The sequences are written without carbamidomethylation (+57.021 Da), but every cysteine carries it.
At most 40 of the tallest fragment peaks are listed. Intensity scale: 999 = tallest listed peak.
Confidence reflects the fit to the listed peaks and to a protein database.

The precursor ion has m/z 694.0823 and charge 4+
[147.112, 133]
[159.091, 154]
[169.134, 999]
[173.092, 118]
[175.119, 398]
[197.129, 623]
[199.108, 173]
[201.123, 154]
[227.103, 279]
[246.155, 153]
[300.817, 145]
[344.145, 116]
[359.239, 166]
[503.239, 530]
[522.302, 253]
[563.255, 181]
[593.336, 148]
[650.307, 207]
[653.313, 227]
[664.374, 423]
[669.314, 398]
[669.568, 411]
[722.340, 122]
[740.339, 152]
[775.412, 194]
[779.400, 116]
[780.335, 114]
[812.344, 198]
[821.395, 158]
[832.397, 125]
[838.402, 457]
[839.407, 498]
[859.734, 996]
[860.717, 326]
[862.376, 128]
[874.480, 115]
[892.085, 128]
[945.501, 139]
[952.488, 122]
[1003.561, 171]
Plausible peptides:
1) VPPETIDSVIVGNVM[Oxidation]QSSSDAAYLAR, carrying a calcium ion in place of two protons (+37.947 Da) at an undetermined site	40%
Measured neutral mass: 2772.300 Da
Explained peaks:
ion	m/z
a2	169.134
y1	175.119
b2	197.129
y2	246.155
y3	359.239
y4	522.302
y5	593.336
internal PPETID	653.313
y6	664.374
y25^4+	669.314
y25^4+ isotope	669.568
y15-CH4SO^2+	780.335
y15^2+	812.344
b8-H2O	821.395
b8	839.407

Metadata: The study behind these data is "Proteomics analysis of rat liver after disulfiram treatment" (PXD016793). The sample derives from Rattus norvegicus. The sample: strain: Sprague-Dawley; material: liver; treatment: none (standard diet alone); dose: 0 mg/kg body weight; medium: standard diet; time: 12 weeks. Proteolysis: trypsin. Instrument and fragmentation method: Q Exactive, HCD.